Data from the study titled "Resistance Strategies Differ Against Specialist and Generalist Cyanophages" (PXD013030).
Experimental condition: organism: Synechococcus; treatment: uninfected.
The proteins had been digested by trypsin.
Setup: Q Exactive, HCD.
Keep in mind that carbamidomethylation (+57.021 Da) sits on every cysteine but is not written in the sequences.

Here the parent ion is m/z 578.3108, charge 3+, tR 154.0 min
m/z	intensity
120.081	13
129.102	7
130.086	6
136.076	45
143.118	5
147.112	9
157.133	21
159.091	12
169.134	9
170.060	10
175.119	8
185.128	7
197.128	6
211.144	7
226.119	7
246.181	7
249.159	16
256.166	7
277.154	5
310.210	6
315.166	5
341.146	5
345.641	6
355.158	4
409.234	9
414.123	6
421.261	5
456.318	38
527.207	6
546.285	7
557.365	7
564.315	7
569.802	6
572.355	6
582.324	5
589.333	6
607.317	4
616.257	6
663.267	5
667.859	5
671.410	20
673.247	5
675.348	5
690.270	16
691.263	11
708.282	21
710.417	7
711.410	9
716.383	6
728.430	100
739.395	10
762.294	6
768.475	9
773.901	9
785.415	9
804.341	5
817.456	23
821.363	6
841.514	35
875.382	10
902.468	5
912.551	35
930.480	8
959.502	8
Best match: IYDDNSLAIGNTPLVK
Confidence: almost certain
Lower-ranked matches: none
Modifications: none
Monoisotopic mass: 1731.9043 Da
Precursor mass error: +3.6 ppm
Intensity explained: 62%
Order not shown by the fragments: I1-Y2, D3-S6, P13-L14
Annotated peaks: 147.11 y1 +K; 246.18 y2 +V; 456.32 y4 +PL; 557.37 y5 +T; 671.41 y6 +N; 728.43 y7 +G; 841.51 y8 +I; 421.26 y8(2+); 912.55 y9 +A; 277.15 b2 +IY; 708.28 b6; 821.36 b7 +L; 129.10 y1-H2O; 130.09 y1-NH3; 710.42 y7-H2O; 690.27 b6-H2O; 691.26 b6-NH3; 804.34 b7-NH3; 875.38 b8-NH3; 249.16 a2; 157.13 int LA-CO; 185.13 int LA; 211.14 int PL; 310.21 int PLV; 315.17 int NSL; 136.08 Y immonium